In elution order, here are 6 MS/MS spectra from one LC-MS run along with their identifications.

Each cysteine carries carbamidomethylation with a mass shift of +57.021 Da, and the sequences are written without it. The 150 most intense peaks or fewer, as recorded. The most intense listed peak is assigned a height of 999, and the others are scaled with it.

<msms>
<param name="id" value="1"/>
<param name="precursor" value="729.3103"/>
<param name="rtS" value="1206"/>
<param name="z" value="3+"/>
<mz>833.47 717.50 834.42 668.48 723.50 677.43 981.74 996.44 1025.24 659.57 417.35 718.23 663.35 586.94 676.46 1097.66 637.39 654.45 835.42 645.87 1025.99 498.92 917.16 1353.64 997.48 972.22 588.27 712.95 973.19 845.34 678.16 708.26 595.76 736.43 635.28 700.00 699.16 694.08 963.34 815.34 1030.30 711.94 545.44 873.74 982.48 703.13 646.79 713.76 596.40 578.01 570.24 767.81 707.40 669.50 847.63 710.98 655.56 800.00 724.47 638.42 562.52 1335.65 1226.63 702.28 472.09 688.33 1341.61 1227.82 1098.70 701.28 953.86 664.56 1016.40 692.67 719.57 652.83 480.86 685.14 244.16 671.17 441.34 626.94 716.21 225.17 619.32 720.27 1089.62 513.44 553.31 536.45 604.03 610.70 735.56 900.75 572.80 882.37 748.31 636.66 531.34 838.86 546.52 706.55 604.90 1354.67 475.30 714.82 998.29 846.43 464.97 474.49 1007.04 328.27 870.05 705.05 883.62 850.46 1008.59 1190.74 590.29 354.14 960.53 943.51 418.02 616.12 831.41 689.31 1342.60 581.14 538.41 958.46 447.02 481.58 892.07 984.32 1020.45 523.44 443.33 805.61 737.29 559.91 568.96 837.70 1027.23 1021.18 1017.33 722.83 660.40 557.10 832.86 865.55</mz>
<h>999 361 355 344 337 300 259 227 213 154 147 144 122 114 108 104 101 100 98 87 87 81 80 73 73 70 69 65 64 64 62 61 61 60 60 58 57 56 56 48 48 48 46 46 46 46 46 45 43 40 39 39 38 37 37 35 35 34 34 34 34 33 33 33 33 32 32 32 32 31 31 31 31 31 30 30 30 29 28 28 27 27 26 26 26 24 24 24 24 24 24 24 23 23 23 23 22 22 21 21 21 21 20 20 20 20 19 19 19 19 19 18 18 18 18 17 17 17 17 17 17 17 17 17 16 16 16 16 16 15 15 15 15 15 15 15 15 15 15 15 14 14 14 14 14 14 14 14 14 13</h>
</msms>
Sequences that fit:
1. HSESFEKDETYPTCACPK (0.99)
Elemental formula: C92H136N24O34S2
Species: Eubacterium limosum
Observed mass: 2184.909 Da
Peak assignments: 244.16 [y2]; 475.30 [y4]; 635.28 [y5]; 736.43 [y6]; 833.47 [y7]; 417.35 [y7++]; 996.44 [y8]; 498.92 [y8++]; 1097.66 [y9]; 1226.63 [y10]; 1341.61 [y11]; 981.74 [y16++]; 1025.24 [y17++]; 225.17 [b2]; 441.34 [b4]; 588.27 [b5]; 717.50 [b6]; 845.34 [b7]; 1089.62 [b9]; 1353.64 [b11]; 677.43 [b11++]; 586.94 [b10-H2O++]; 668.48 [b11-H2O++]; 723.50 [precursor-H2O+++]; 737.29 [y6 13C]; 834.42 [y7 13C]; 846.43 [b7 13C]; 997.48 [y8 13C]; 1098.70 [y9 13C]; 1227.82 [y10 13C]; 1342.60 [y11 13C]; 1354.67 [b11 13C]

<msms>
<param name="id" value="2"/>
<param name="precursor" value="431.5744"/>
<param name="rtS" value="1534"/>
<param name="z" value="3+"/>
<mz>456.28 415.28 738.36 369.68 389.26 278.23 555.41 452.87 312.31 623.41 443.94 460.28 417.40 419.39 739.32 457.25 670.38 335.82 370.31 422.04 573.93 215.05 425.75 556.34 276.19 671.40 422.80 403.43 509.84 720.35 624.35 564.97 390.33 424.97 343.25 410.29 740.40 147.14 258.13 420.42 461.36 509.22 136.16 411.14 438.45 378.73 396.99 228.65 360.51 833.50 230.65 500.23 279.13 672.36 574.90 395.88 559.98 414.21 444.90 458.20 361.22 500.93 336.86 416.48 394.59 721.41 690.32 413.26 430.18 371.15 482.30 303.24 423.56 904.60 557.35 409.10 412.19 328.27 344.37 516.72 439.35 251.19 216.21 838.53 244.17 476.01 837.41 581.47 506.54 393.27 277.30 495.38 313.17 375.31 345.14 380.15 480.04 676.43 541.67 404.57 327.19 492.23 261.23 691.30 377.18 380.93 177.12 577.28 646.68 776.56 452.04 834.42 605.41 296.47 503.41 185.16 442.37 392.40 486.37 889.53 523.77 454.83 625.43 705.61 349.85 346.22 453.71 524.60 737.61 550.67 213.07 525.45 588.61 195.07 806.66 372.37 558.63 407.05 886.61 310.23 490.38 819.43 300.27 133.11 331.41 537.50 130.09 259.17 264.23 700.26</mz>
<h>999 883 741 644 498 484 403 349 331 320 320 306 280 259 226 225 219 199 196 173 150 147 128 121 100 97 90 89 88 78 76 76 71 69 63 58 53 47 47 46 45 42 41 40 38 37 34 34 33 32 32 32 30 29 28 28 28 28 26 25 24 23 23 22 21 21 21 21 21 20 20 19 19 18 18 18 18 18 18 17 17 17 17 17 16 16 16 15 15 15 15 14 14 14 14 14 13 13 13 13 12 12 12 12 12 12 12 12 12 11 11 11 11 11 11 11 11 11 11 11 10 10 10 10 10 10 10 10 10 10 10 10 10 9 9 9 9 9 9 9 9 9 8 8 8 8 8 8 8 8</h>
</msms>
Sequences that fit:
1. KDVLVDYALEK (0.99)
Elemental formula: C59H97N13O19
Species: Eubacterium limosum
Observed mass: 1291.701 Da
Peak assignments: 147.14 [y1]; 276.19 [y2]; 389.26 [y3]; 460.28 [y4]; 230.65 [y4++]; 623.41 [y5]; 312.31 [y5++]; 738.36 [y6]; 369.68 [y6++]; 419.39 [y7++]; 343.25 [b3]; 456.28 [b4]; 228.65 [b4++]; 555.41 [b5]; 278.23 [b5++]; 670.38 [b6]; 335.82 [b6++]; 833.50 [b7]; 417.40 [b7++]; 452.87 [b8++]; 258.13 [y2-H2O]; 720.35 [y6-H2O]; 443.94 [b8-H2O++]; 573.93 [b10++ or y10-H2O++]; 425.75 [precursor-H2O+++]; 136.16 [Y immonium]; 390.33 [y3 13C]; 457.25 [b4 13C]; 461.36 [y4 13C]; 556.34 [b5 13C]; 624.35 [y5 13C]; 671.40 [b6 13C]; 721.41 [y6-H2O 13C]; 739.32 [y6 13C]; 834.42 [b7 13C]

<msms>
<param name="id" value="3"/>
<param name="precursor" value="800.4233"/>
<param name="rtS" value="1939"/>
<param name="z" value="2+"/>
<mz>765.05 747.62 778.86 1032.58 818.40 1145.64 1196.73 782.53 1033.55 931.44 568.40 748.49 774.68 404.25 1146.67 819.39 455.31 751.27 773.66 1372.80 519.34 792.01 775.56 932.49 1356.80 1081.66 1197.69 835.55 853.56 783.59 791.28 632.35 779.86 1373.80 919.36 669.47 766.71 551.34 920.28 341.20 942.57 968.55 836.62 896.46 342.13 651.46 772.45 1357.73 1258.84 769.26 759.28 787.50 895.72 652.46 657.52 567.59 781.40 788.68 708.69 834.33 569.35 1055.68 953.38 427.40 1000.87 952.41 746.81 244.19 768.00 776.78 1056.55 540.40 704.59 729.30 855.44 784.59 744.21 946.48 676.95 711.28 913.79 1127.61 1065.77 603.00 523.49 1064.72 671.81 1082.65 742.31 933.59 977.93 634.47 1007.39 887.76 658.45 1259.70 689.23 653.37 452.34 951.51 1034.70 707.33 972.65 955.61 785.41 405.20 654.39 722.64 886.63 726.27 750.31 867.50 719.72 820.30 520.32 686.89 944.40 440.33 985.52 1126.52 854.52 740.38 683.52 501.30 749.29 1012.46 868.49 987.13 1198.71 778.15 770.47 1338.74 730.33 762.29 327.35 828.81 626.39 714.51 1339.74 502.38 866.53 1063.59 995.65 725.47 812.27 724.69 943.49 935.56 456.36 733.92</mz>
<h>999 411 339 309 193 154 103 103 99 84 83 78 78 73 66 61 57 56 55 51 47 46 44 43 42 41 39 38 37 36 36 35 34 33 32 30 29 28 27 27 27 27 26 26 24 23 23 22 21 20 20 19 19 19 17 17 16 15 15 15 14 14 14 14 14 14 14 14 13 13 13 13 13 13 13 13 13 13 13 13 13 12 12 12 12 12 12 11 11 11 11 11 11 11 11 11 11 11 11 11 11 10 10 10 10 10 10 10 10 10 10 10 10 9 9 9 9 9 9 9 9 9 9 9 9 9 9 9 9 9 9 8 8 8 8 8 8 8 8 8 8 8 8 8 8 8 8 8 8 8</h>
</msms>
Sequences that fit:
1. VQNLITLADLDCPK (0.99)
Elemental formula: C69H118N18O23S
Observed mass: 1598.832 Da
Peak assignments: 404.25 [y3]; 519.34 [y4]; 632.35 [y5]; 747.62 [y6]; 818.40 [y7]; 931.44 [y8]; 1032.58 [y9]; 1145.64 [y10]; 1258.84 [y11]; 1372.80 [y12]; 455.31 [b4]; 568.40 [b5]; 669.47 [b6]; 782.53 [b7]; 853.56 [b8]; 968.55 [b9]; 1081.66 [b10]; 1196.73 [b11]; 1356.80 [b12]; 551.34 [b5-NH3]; 651.46 [b6-H2O]; 835.55 [b8-H2O]; 405.20 [y3 13C]; 456.36 [b4 13C]; 520.32 [y4 13C]; 569.35 [b5 13C]; 748.49 [y6 13C]; 783.59 [b7 13C]; 819.39 [y7 13C]; 854.52 [b8 13C]; 932.49 [y8 13C]; 1033.55 [y9 13C]; 1082.65 [b10 13C]; 1146.67 [y10 13C]; 1197.69 [b11 13C]; 1259.70 [y11 13C]; 1357.73 [b12 13C]; 1373.80 [y12 13C]

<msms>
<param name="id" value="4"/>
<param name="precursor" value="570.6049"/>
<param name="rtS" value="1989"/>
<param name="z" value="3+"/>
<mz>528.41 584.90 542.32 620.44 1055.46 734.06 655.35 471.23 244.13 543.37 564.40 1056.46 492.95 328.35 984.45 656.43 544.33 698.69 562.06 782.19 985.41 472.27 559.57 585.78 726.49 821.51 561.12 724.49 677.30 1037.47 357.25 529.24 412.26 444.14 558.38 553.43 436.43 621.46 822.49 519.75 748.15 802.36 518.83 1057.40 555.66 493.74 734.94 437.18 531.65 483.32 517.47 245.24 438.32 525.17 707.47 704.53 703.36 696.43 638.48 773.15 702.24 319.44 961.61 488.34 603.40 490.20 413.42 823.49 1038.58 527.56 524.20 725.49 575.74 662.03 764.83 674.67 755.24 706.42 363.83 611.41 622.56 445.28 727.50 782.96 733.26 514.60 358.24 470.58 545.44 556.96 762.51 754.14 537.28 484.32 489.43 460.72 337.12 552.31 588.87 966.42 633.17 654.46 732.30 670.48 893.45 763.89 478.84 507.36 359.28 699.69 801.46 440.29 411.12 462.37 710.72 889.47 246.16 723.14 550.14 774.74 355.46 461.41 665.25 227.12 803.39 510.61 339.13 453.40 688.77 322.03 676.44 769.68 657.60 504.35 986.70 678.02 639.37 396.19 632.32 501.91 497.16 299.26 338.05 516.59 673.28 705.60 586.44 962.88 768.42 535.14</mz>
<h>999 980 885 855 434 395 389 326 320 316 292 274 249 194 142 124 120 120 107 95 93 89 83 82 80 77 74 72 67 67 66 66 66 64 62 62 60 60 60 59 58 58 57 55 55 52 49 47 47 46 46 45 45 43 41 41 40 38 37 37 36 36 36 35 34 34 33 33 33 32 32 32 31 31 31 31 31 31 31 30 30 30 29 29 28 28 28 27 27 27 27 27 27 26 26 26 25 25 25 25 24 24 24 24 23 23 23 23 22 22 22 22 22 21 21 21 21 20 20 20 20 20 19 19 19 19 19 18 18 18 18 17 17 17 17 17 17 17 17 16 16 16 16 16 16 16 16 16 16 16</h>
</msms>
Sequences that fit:
1. FTQEEADYAIANLPQ (0.99)
Elemental formula: C76H112N18O27
Observed mass: 1708.793 Da
Peak assignments: 244.13 [y2]; 357.25 [y3]; 471.23 [y4]; 542.32 [y5]; 655.35 [y6]; 726.49 [y7]; 889.47 [y8]; 706.42 [b6]; 984.45 [b8]; 492.95 [b8++]; 1055.46 [b9]; 528.41 [b9++]; 584.90 [b10++]; 620.44 [b11++]; 734.06 [b13++]; 782.19 [b14++ or y14++]; 472.27 [y4 13C]; 543.37 [y5 13C]; 656.43 [y6 13C]; 727.50 [y7 13C]; 985.41 [b8 13C]; 1056.46 [b9 13C]

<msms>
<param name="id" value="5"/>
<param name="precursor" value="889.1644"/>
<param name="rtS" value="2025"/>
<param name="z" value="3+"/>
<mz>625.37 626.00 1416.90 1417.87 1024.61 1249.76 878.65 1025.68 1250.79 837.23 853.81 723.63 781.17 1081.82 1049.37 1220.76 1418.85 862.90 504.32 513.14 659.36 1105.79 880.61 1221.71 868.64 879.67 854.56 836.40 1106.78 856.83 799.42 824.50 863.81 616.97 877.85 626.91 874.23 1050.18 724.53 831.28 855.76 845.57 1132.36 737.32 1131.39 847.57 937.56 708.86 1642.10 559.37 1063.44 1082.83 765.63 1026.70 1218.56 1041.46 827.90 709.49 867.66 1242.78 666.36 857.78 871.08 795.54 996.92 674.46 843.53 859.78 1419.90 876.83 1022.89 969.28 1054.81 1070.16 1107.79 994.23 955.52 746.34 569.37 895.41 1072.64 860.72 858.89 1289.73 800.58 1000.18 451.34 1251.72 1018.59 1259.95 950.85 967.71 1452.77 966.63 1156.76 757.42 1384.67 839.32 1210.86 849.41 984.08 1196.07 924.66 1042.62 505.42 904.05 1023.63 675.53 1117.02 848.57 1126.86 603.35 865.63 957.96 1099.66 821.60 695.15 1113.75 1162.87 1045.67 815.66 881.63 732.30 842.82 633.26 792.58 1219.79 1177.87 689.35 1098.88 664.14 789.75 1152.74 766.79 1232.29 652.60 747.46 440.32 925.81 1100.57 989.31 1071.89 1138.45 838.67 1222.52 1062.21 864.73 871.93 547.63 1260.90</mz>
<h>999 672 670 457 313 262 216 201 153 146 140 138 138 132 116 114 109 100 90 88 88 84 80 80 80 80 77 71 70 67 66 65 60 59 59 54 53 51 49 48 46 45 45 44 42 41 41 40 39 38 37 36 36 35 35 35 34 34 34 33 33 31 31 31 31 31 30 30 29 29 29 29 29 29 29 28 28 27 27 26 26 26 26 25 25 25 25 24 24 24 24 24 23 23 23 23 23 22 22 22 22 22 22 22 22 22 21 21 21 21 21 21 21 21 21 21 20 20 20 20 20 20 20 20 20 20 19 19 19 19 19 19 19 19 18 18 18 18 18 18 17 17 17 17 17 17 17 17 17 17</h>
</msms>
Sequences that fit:
1. VVIQEPVINIDPVPQPQPVVVEEK (0.99)
Elemental formula: C122H201N29O37
Observed mass: 2664.471 Da
Peak assignments: 504.32 [y4]; 603.35 [y5]; 1024.61 [y9]; 513.14 [y9++]; 1249.76 [y11]; 625.37 [y11++]; 723.63 [y13++]; 781.17 [y14++]; 1049.37 [y19++]; 1113.75 [y20++]; 569.37 [b5]; 878.65 [b8]; 1105.79 [b10]; 1220.76 [b11]; 659.36 [b12++]; 1416.90 [b13]; 1081.82 [b20++]; 505.42 [y4 13C]; 879.67 [b8 13C]; 1025.68 [y9 13C]; 1106.78 [b10 13C]; 1221.71 [b11 13C]; 1250.79 [y11 13C]; 1417.87 [b13 13C]

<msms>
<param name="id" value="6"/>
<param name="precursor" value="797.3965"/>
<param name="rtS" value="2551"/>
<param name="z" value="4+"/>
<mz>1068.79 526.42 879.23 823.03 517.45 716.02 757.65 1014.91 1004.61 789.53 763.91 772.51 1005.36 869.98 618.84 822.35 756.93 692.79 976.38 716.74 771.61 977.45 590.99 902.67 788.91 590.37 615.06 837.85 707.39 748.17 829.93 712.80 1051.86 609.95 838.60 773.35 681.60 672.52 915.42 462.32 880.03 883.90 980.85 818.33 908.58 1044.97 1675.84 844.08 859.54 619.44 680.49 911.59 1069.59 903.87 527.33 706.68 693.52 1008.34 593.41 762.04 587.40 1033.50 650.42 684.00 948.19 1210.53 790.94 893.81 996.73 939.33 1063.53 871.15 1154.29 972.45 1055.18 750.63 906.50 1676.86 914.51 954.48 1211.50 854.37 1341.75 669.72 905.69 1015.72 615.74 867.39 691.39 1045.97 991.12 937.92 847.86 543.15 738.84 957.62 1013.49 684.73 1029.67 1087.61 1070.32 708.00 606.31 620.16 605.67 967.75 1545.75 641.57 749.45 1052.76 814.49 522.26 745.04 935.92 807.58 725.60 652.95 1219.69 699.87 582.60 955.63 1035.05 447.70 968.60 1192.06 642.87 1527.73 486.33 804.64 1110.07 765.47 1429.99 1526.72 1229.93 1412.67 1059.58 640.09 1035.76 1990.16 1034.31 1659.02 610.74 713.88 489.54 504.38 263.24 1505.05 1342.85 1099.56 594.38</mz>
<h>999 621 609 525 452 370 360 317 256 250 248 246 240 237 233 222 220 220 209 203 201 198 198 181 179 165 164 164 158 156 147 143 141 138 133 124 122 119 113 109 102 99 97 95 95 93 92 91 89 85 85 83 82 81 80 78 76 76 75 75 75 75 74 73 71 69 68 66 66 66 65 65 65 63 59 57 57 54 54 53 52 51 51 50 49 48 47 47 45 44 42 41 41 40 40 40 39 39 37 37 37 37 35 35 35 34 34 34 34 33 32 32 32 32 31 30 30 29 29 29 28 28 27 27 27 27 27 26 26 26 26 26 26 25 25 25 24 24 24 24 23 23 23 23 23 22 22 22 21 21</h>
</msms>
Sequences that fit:
1. ETYALAHELAEMALMEFGKPFGTQNFLK (0.99)
Elemental formula: C146H220N34O42S2
Observed mass: 3185.557 Da
Peak assignments: 807.58 [y7]; 954.48 [y8]; 526.42 [y9++]; 590.37 [y10++]; 618.84 [y11++]; 756.93 [y13++]; 822.35 [y14++]; 879.23 [y15++]; 914.51 [y16++]; 1044.97 [y18++]; 915.42 [b8]; 1099.56 [b10]; 615.06 [b11++]; 680.49 [b12++]; 716.02 [b13++]; 772.51 [b14++]; 837.85 [b15++]; 902.67 [b16++]; 1004.61 [b18++]; 1068.79 [b19++]; 712.80 [b19+++]; 789.53 [y7-H2O]; 1033.50 [y9-H2O]; 869.98 [y15-H2O++]; 1412.67 [b13-H2O]; 955.63 [y8 13C]; 1034.31 [y9-H2O 13C]

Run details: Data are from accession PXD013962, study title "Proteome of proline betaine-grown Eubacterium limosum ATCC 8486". Material from Eubacterium limosum was analysed. Conditions of this sample: strain: ATCC 8486; material: cells; medium: defined medium with 50 mM proline betaine; treatment: growth substrate proline betaine. Cleavage enzyme: trypsin. Run on Orbitrap Fusion. Low-resolution MS/MS; allow 0.5 m/z on fragment masses.